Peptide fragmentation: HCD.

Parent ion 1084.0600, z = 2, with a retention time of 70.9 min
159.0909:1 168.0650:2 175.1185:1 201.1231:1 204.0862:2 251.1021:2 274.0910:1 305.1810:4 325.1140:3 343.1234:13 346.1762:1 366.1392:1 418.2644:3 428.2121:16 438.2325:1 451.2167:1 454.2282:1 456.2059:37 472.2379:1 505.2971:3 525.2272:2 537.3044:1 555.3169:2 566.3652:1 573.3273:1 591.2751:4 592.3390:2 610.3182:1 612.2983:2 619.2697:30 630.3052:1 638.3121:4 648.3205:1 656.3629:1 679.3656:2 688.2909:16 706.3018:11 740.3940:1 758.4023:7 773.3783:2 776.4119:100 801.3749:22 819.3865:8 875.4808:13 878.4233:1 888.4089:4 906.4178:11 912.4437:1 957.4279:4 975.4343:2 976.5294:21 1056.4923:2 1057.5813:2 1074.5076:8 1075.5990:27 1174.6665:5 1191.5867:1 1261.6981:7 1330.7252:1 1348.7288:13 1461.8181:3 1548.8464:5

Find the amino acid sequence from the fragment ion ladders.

The precursor's neutral mass is 2166.105 Da, given m/z 1084.0600 and charge 2+.

Beginning at water plus a proton (19.018), read the y ions from the C-terminus:
y? 305.1810: +286.1632 = an open gap
y? 418.2644: +113.0834 = L/I
y? 505.2971: +87.0327 = S
y? 679.3656: +174.0685 = perhaps S + S
y? 776.4119: +97.0463 = P
y? 875.4808: +99.0689 = V
y? 976.5294: +101.0486 = T
y? 1075.5990: +99.0696 = V
y? 1174.6665: +99.0675 = V
y? 1261.6981: +87.0316 = S
y? 1348.7288: +87.0307 = S
y? 1461.8181: +113.0893 = L/I
y? 1548.8464: +87.0283 = S
Last y -> MH+ (whole peptide): 618.27 = an open gap

b series (read from the N-terminus; start 1.007, a proton):
b? 343.1234: +342.1161 = an open gap
b? 456.2059: +113.0825 = L/I
b? 619.2697: +163.0638 = Y
b? 706.3018: +87.0321 = S
b? 819.3865: +113.0847 = L/I
b? 906.4178: +87.0313 = S
b? 1191.5867: +285.1689 = an open gap

Sequence with mass gaps: {342.1161}LYSLSSVVTVP{174.0685}SL{286.1632}. L stands for leucine or isoleucine, which have the same mass.

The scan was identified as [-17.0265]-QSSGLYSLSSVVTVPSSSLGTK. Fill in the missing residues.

342.1161 Da is [-17.0265]-QSSG, whose residues add up to 342.118.
174.0685 Da is SS, whose residues add up to 174.064.
286.1632 Da is GTK, whose residues add up to 286.164.
Calculated mass 2166.106 Da; observed 2166.105 Da.

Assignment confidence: secure, 99%
Annotation: 305.1810 y3, 418.2644 y4, 505.2971 y5, 679.3656 y7, 776.4119 y8, 875.4808 y9, 976.5294 y10, 1075.5990 y11, 1174.6665 y12, 1261.6981 y13, 1348.7288 y14, 1461.8181 y15, 1548.8464 y16, 343.1234 b4, 456.2059 b5, 619.2697 b6, 706.3018 b7, 819.3865 b8, 906.4178 b9, 1191.5867 b12, 758.4023 y8-H2O, 1057.5813 y11-H2O, 1330.7252 y14-H2O, 325.1140 b4-H2O, 688.2909 b7-H2O, 801.3749 b8-H2O, 888.4089 b9-H2O, 975.4343 b10-H2O, 1074.5076 b11-H2O, 428.2121 a5, 591.2751 a6, 878.4233 a9, 201.1231 int. SL, 251.1021 int. YS, 451.2167 int. YSLS, 472.2379 int. PSSSL